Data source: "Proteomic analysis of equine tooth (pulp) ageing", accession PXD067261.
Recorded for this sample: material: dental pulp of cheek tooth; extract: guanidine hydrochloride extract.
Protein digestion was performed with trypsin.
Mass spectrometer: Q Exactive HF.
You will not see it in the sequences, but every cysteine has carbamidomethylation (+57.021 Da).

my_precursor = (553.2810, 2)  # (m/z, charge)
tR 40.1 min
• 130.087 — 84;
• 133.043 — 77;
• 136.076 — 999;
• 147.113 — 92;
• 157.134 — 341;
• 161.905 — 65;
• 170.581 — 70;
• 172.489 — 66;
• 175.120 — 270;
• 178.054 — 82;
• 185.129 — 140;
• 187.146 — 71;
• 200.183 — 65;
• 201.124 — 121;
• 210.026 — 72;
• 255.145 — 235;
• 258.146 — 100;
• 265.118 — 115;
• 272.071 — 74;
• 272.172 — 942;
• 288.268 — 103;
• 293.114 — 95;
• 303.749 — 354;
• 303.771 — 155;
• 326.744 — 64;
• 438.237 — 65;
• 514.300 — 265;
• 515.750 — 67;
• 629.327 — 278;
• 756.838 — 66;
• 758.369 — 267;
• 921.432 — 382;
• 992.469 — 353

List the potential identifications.
IAYEDIEPR
Assignment confidence: 0.99

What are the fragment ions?
136.076 → imm Y
157.134 → a2
175.120 → y1
185.129 → b2
255.145 → y2-NH3
265.118 → internal YE-CO
272.172 → y2
293.114 → internal YE
514.300 → y4
629.327 → y5
758.369 → y6
921.432 → y7
992.469 → y8

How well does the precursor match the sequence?
A theoretical m/z of 553.2798 puts the error at +2.1 ppm.